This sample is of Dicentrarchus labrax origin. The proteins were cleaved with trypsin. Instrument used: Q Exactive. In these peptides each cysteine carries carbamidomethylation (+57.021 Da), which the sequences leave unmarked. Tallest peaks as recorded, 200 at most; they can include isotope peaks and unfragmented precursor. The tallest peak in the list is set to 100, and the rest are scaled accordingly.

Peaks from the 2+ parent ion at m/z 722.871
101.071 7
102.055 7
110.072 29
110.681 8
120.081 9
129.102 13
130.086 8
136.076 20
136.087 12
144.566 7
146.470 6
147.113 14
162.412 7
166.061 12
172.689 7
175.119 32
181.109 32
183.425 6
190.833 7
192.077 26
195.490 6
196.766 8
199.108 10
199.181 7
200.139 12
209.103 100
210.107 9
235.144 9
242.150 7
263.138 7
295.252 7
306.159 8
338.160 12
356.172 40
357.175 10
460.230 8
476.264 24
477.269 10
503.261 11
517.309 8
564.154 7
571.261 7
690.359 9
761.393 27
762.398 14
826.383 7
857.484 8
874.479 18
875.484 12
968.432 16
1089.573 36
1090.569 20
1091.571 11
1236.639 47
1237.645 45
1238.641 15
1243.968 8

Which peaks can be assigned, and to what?
y1 175.119
y2 306.159
y4 476.264
y6 690.359
y7 761.393
y8 874.479
y10 1089.573
y11 1236.639
b2 209.103
b3 356.172
b5 571.261
b3-H2O 338.160
a2 181.109
internal QL 242.150
internal AVDA 357.175
imm Q 101.071
imm H 110.072
imm F 120.081
b2 13C 210.107
y4 13C 477.269
y7 13C 762.398
y8 13C 875.484
y10 13C 1090.569
y10 13C2 1091.571
y11 13C 1237.645
y11 13C2 1238.641

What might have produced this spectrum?
AHFSQLAVDAVMR, 0.99